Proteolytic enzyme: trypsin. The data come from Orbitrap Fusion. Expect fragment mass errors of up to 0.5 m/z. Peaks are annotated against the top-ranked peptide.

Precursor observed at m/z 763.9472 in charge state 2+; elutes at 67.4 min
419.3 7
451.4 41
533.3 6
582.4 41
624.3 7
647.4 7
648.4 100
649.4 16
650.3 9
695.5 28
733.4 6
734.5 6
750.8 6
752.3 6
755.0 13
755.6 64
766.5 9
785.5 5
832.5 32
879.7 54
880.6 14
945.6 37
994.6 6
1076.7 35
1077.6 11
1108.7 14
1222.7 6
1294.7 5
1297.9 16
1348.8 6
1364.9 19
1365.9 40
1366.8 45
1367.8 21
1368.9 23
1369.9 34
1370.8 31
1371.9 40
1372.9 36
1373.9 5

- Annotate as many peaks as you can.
  y1 +K[+304.2071] 451.4, y2 +M 582.4, y3 +L 695.5, y4 +A 766.5, y5 +I 879.7, y6 +D 994.6, y7 +N 1108.7, b1 +[+304.2071]-N 419.3, b2 +N 533.3, b3 +D 648.4, b5 +IA 832.5, b6 +L 945.6, b7 +M 1076.7, a4 733.4, precursor-18^2+ 755.0, b3 13C 649.4, y5 13C 880.6, b7 13C 1077.6

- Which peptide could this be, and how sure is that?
  [+304.2071]-NNDIALMK[+304.2071] [secure, 99%]

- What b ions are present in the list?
  b1, b2, b3, b5, b6 and b7.

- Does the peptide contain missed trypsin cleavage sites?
  No site was missed.

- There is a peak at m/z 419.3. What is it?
  m/z 419.3 is assigned as b1, that is, the first residue (N), charge 1+.

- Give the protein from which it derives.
  Transmembrane protease serine 2 (TMPRSS2, A0A5F7ZUD4), residues 376 to 383 (other genes whose proteins hold it: 1).